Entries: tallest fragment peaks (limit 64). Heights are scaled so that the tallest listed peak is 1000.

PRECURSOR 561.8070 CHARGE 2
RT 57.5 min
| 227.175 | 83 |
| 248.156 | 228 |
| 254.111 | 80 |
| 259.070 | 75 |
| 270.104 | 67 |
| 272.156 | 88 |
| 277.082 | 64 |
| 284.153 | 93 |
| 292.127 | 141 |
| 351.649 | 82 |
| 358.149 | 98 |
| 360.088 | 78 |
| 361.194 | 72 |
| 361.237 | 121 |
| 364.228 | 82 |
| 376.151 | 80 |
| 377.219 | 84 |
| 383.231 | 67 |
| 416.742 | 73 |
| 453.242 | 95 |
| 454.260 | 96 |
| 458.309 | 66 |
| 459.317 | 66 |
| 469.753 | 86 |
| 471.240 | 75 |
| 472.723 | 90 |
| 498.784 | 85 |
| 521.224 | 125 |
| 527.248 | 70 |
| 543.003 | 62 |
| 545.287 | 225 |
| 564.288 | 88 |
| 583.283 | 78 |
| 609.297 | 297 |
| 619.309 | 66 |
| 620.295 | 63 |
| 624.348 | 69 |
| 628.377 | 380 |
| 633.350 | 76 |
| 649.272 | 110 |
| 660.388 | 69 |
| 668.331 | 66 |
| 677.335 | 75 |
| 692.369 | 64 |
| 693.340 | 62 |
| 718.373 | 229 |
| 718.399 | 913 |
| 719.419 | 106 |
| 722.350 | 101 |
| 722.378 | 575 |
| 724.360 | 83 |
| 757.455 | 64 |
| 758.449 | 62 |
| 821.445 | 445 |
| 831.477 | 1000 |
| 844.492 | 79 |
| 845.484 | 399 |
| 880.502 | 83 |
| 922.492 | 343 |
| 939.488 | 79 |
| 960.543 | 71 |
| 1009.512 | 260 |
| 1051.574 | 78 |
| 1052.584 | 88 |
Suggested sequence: AGYIDEIITK (99%)
Mods: none
Precursor mass error: +2.3 ppm
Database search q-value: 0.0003
From protein: Imidazolonepropionase (hutI, A5FB49)
Location: 194-203
Organism: Flavobacterium johnsoniae
Measured neutral mass: 1121.599 Da
Peak assignments:
| 227.175 | 83 | <unassigned>
| 248.156 | 228 | <y2>
| 254.111 | 80 | <unassigned>
| 259.070 | 75 | <unassigned>
| 270.104 | 67 | <unassigned>
| 272.156 | 88 | <unassigned>
| 277.082 | 64 | <unassigned>
| 284.153 | 93 | <unassigned>
| 292.127 | 141 | <b3>
| 351.649 | 82 | <unassigned>
| 358.149 | 98 | <unassigned>
| 360.088 | 78 | <unassigned>
| 361.194 | 72 | <unassigned>
| 361.237 | 121 | <y3>
| 364.228 | 82 | <unassigned>
| 376.151 | 80 | <unassigned>
| 377.219 | 84 | <unassigned>
| 383.231 | 67 | <unassigned>
| 416.742 | 73 | <unassigned>
| 453.242 | 95 | <unassigned>
| 454.260 | 96 | <unassigned>
| 458.309 | 66 | <unassigned>
| 459.317 | 66 | <unassigned>
| 469.753 | 86 | <unassigned>
| 471.240 | 75 | <internal IDEI>
| 472.723 | 90 | <unassigned>
| 498.784 | 85 | <unassigned>
| 521.224 | 125 | <internal YIDE>
| 527.248 | 70 | <unassigned>
| 543.003 | 62 | <unassigned>
| 545.287 | 225 | <unassigned>
| 564.288 | 88 | <unassigned>
| 583.283 | 78 | <unassigned>
| 609.297 | 297 | <unassigned>
| 619.309 | 66 | <unassigned>
| 620.295 | 63 | <unassigned>
| 624.348 | 69 | <unassigned>
| 628.377 | 380 | <unassigned>
| 633.350 | 76 | <unassigned>
| 649.272 | 110 | <b6>
| 660.388 | 69 | <unassigned>
| 668.331 | 66 | <unassigned>
| 677.335 | 75 | <unassigned>
| 692.369 | 64 | <unassigned>
| 693.340 | 62 | <unassigned>
| 718.373 | 229 | <unassigned>
| 718.399 | 913 | <y6>
| 719.419 | 106 | <unassigned>
| 722.350 | 101 | <unassigned>
| 722.378 | 575 | <unassigned>
| 724.360 | 83 | <unassigned>
| 757.455 | 64 | <unassigned>
| 758.449 | 62 | <unassigned>
| 821.445 | 445 | <unassigned>
| 831.477 | 1000 | <y7>
| 844.492 | 79 | <unassigned>
| 845.484 | 399 | <unassigned>
| 880.502 | 83 | <unassigned>
| 922.492 | 343 | <unassigned>
| 939.488 | 79 | <unassigned>
| 960.543 | 71 | <unassigned>
| 1009.512 | 260 | <unassigned>
| 1051.574 | 78 | <y9>
| 1052.584 | 88 | <y9 isotope>

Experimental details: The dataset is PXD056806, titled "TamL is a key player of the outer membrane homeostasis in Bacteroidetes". The sample is from Flavobacterium johnsoniae. Conditions of this sample: medium: CYE medium. Proteolytic enzyme: trypsin. Recorded on timsTOF Pro.